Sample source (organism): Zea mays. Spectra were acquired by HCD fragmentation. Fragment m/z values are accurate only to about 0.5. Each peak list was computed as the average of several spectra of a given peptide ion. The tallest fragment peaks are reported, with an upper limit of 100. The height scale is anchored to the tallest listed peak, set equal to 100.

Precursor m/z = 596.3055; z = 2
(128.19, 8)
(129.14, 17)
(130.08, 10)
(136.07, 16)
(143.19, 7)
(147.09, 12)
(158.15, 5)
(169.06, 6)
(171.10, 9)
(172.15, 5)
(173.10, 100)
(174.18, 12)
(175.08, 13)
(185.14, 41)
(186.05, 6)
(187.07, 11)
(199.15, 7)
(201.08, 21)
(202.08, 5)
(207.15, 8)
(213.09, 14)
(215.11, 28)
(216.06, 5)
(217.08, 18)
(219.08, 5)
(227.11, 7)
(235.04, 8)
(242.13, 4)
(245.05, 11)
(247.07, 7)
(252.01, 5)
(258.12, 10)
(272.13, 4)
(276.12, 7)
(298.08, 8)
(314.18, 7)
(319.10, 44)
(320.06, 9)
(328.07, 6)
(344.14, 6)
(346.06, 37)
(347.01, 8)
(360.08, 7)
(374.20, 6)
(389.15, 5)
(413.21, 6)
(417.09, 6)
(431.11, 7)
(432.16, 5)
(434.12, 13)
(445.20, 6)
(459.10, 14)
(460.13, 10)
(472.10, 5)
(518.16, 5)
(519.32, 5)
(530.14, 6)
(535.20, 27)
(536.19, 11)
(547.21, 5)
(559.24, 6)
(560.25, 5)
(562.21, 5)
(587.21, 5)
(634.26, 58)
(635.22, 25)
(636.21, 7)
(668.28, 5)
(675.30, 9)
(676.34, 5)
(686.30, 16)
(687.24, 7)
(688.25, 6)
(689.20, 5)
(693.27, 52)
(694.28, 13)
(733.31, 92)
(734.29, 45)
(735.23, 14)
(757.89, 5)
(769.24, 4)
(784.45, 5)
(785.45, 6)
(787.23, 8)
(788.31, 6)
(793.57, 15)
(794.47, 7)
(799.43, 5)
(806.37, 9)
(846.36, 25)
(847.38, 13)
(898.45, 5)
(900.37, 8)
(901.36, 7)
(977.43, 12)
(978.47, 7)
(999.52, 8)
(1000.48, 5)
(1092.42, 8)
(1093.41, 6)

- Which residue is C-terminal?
  Arginine, i.e. R.

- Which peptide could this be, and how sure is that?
  1) VDMIVVTDGSR	99%

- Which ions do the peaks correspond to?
  175.08 = y1, 187.07 = a2, 215.11 = b2, 245.05 = y2-NH3, 319.10 = y3, 328.07 = b3-H2O, 346.06 = b3, 417.09 = y4-NH3, 431.11 = a4, 434.12 = y4, 459.10 = b4, 518.16 = y5-NH3, 535.20 = y5, 536.19 = y5 M+1, 634.26 = y6, 635.22 = y6 M+1, 733.31 = y7, 734.29 = y7 M+1, 846.36 = y8, 847.38 = y8 M+1, 977.43 = y9, 978.47 = y9 M+1, 1092.42 = y10, 1093.41 = y10 M+1